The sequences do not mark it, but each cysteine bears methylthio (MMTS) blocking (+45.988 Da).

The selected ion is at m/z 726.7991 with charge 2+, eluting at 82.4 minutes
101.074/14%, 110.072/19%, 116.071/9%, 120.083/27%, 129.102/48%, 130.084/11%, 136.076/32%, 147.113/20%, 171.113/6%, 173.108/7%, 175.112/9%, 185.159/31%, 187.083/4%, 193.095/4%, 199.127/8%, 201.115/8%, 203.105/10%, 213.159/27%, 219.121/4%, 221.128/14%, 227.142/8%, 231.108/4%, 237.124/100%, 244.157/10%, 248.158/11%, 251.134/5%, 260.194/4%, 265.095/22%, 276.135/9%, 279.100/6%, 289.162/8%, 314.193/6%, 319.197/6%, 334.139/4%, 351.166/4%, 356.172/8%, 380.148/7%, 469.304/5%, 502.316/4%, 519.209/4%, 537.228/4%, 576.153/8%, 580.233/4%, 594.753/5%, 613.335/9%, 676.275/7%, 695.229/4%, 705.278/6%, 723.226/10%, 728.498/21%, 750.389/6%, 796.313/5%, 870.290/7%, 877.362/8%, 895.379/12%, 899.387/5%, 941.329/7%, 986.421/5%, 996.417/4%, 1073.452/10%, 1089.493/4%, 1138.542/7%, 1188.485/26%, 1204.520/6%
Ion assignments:
- y1 +K, 147.113
- y2 +T, 248.158
- y3 +A, 319.197
- y5 +FF, 613.335
- y6 +H, 750.389
- y7 +C, 899.387
- y8 +S, 986.421
- y9 +S, 1073.452
- y9^2+, 537.228
- y10 +D, 1188.485
- y10^2+, 594.753
- y11^2+ +Y, 676.275
- b3 +TYD, 380.148
- y1-18, 129.102
- y1-17, 130.084
- a2, 237.124
- imm. H, 110.072
- imm. F, 120.083
- imm. Y, 136.076
Peptide call: TYDSSCHFFATK (99%)
Monoisotopic mass: 1451.5850 Da; Precursor error: -0.9 ppm; Matched intensity: 49%

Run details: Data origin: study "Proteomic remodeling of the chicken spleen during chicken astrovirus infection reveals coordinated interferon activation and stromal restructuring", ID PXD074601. The sample analysed here came from Gallus gallus. Recorded for this sample: strain: specific-pathogen-free White Leghorn; material: spleen; time: 4 days post-infection. The proteins underwent trypsin digestion. Mass spectrometer used: Q Exactive.